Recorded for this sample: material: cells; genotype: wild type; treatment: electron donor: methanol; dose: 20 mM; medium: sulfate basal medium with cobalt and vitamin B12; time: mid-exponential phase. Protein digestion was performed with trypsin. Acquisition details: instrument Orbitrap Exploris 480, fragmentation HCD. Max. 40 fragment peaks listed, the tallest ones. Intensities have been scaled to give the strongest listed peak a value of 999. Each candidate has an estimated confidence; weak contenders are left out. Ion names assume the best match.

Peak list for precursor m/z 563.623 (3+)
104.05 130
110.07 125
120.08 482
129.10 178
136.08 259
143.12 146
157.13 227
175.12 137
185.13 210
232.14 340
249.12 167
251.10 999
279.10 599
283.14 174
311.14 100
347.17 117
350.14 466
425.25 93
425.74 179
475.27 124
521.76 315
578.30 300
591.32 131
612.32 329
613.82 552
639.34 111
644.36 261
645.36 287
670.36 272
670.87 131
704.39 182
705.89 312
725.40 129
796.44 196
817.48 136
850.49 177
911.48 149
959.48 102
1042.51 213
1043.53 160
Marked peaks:
| m/z | ion |
|---|---|
| 175.12 | y1 +R |
| 232.14 | y2 +G |
| 347.17 | y3 +D |
| 475.27 | y4 +K |
| 612.32 | y5 +H |
| 725.40 | y6 +L |
| 796.44 | y7 +A |
| 911.48 | y8 +D |
| 1042.51 | y9 +M |
| 521.76 | y9(2+) |
| 578.30 | y10(2+) +I |
| 613.82 | y11(2+) +A |
| 670.36 | y12(2+) +L |
| 705.89 | y13(2+) +A |
| 279.10 | b2 +DY |
| 350.14 | b3 +A |
| 251.10 | a2 |
| 157.13 | int(AL-28) |
| 185.13 | int(AL) |
| 104.05 | immonium M |
| 110.07 | immonium H |
| 136.08 | immonium Y |
Call: DYALAIMDALHKDGR
Confidence in the match: 0.99
Mods: none | Monoisotopic mass: 1687.8352 Da | Matched intensity: 67% | Bonds covered: 13 of 14